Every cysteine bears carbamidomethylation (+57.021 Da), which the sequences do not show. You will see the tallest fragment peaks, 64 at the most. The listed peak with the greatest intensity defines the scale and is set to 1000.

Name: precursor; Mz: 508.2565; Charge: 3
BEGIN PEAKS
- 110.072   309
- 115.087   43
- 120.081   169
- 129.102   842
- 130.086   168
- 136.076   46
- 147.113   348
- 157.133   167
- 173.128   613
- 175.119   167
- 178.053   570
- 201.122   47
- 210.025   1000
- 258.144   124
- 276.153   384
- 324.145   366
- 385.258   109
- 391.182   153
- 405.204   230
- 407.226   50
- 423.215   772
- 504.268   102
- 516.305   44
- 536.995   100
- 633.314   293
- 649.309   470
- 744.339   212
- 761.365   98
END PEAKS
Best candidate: HWVPELQELDEK
How sure: 0.99
Modifications: none | Molecular formula: C69H103N17O22 | Calculated mass: 1521.7464 Da | Mass error: +0.9 ppm | Taxon: Pseudomonas putida
Peak labels:
y1: 147.113
y2: 276.153
y3: 391.182
y4: 504.268
y5: 633.314
y6: 761.365
b2: 324.145
b3: 423.215
b5: 649.309
y1-H2O: 129.102
y1-NH3: 130.086
y2-H2O: 258.144
y6-NH3: 744.339
b3-H2O: 405.204
immonium H: 110.072

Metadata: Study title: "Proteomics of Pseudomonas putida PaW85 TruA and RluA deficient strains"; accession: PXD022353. Source organism: Pseudomonas putida KT2440. The sample: strain: PaW85 (KT2440 isogenic); material: whole cells; genotype: truA deletion; medium: M9 glucose + casamino acids; time: mid-log phase. Proteolysis was carried out with trypsin. Mass spectrometer: LTQ Orbitrap XL.